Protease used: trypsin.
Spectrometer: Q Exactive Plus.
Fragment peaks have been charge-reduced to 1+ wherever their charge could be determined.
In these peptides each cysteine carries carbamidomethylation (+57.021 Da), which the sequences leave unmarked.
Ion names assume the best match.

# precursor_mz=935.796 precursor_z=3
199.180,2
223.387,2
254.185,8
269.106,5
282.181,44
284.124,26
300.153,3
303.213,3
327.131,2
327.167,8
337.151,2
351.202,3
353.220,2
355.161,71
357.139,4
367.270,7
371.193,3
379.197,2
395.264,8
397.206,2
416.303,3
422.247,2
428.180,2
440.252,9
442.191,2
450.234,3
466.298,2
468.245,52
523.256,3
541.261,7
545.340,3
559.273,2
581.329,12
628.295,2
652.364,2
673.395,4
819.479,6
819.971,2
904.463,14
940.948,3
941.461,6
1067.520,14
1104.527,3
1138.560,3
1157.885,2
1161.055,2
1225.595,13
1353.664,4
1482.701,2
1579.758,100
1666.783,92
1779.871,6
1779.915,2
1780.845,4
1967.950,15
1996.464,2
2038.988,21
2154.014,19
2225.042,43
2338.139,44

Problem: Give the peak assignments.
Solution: 282.181 (PAI internal), 284.124 (b3), 300.153 (IAD internal), 303.213 (y2), 327.167 (a4), 337.151 (b4-H2O), 353.220 (APAI internal), 355.161 (b4), 371.193 (QEL internal), 395.264 (PAII internal), 416.303 (y3), 440.252 (a5), 442.191 (SPEQ internal), 450.234 (b5-H2O), 468.245 (b5), 545.340 (y4), 581.329 (b6), 652.364 (b7), 673.395 (y5), 904.463 (y7), 940.948 (y16^2), 1067.520 (y8), 1104.527 (y20-NH3^2), 1138.560 (y9), 1161.055 (y21-NH3^2), 1225.595 (y10), 1353.664 (y11), 1482.701 (y12), 1579.758 (y13), 1666.783 (y14), 1779.871 (y15), 1967.950 (y17), 2038.988 (y18), 2154.014 (y19), 2225.042 (y20), 2338.139 (y21)

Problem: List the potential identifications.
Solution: DAPAIIADASTISPEQSAYCAQELRK
Estimated probability: 0.99

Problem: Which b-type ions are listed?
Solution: b3, b4, b5, b6 and b7.

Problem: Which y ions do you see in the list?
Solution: y2, y3, y4, y5, y7, y8, y9, y10, y11, y12, y13, y14, y15, y16, y17, y18, y19, y20 and y21.